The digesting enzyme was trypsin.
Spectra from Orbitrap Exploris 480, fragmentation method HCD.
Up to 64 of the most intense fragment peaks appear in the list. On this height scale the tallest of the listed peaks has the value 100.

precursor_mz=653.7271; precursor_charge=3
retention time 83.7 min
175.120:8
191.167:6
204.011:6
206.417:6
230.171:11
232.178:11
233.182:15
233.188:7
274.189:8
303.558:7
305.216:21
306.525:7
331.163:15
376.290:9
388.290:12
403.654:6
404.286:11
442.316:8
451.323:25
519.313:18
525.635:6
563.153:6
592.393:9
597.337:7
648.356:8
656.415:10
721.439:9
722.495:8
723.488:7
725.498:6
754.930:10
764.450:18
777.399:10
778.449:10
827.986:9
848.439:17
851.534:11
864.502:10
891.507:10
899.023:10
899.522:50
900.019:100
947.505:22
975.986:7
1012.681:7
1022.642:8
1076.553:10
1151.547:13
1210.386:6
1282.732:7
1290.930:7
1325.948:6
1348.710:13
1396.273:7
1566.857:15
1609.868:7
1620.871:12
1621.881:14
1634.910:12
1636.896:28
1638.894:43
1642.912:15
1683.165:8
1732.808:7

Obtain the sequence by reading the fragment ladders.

In neutral form, the 3+ precursor at m/z 653.7271 has a mass of 1958.159 Da.

The b-ion series, read from the N-terminus, with a start of 1.007 (one proton):
b1 404.286: +403.279 = V with the terminal +304.21
b2 519.313: +115.027 = D
b3 648.356: +129.043 = E
b4 777.399: +129.043 = E
b5 848.439: +71.040 = A
b6 947.505: +99.066 = V
b7 1076.553: +129.048 = E
From the final b ion to the whole peptide (MH+ minus water): 864.60 = a gap consistent with K(+304.21) + K(+304.21)

Combined: (+304.21)-VDEEAVE(864.60 Da). These steps give only the mass of each gap.

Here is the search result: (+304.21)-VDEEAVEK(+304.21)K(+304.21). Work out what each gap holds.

K(+304.21)K(+304.21) accounts for the 864.60 gap (calc. 864.604).
Peptide mass: 1958.151 Da (calculated).

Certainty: 0.99
Assignments: whole tag (305.216) | a1 (376.290) | b1 (404.286) | y2++ (442.316) | y1 (451.323) | b2 (519.313) | b3 (648.356) | y6++ (656.415) | b8++ (754.930) | b4 (777.399) | y8++ (778.449) | b5 (848.439) | b6 (947.505) | b7 (1076.553)